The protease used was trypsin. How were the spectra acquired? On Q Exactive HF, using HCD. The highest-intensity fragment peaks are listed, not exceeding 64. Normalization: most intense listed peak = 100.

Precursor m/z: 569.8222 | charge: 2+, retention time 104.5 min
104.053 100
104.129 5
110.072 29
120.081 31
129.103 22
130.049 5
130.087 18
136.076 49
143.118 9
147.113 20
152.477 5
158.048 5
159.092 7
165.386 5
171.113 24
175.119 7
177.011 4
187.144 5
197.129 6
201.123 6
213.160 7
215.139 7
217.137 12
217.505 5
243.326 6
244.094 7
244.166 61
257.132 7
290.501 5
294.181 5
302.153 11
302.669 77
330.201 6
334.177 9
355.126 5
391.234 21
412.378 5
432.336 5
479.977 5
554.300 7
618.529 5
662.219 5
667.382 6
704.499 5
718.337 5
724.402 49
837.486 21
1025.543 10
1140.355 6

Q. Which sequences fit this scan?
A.
#1 LGMLGIYFPK - 99%

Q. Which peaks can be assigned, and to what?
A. 104.053 = imm M, 120.081 = imm F, 129.103 = y1-H2O+, 130.087 = y1-NH3+, 136.076 = imm Y, 143.118 = a2+, 147.113 = y1+, 171.113 = b2+, 244.166 = y2+, 302.153 = b3+, 334.177 = internal-GIY, 391.234 = y3+, 554.300 = y4+, 667.382 = y5+, 724.402 = y6+, 837.486 = y7+, 1025.543 = y9+

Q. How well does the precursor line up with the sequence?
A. The calculated value is m/z 569.8201, and the resulting error is +3.7 ppm.

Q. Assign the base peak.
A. m/z 104.053 is due to imm M, that is, the immonium ion of methionine.